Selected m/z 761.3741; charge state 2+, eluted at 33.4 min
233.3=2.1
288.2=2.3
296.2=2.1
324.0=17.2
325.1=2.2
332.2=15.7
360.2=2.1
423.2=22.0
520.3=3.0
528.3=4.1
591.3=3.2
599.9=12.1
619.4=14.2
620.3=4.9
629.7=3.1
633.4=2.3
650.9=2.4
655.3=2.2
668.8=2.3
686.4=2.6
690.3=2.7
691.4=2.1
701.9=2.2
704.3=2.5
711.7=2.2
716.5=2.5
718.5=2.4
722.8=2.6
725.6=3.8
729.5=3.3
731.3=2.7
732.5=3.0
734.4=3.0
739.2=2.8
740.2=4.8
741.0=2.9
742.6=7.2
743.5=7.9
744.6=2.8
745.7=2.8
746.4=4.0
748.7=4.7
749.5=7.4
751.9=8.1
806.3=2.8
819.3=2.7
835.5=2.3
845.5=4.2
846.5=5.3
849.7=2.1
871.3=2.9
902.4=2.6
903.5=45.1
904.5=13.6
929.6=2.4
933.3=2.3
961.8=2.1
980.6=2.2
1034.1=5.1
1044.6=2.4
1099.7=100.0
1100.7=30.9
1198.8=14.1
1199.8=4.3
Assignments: 1099.7 y10, 903.5 y8, 1100.7 y10 iso1, 423.2 b3, 324.0 b2, 619.4 b5, 1198.8 y11, 904.5 y8 iso1, 599.9 y11^2, 749.5 y6, 1199.8 y11 iso1, 520.3 b4, 732.5 y6-NH3, 902.4 b8, 716.5 b6, 296.2 a2
Leading candidate: YC[+57.0215]VPVPGESTWVK, probability 99%
PTMs: carbamidomethylation on C2; Calculated mass: 1520.7334 Da; Matched intensity: 64%; Peptide ends: one end was not made by the enzyme; Order taken from the database: Y1-C2, S9-K13

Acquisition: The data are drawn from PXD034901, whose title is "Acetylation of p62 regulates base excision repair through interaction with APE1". The biological source of the sample is Homo sapiens. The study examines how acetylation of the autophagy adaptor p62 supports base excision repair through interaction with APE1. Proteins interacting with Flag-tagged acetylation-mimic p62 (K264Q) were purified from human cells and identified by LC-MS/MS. The sample: material: cells; genotype: Flag-p62 K264Q (acetylation-mimic) expression; treatment: pull-down bait Flag-p62-K264Q; extract: Flag-M2 affinity purification. Peptides were produced with trypsin as the protease. Fragment spectra were generated by CID and measured on LTQ Orbitrap Elite. The fragment scans are low resolution (about ±0.5 m/z).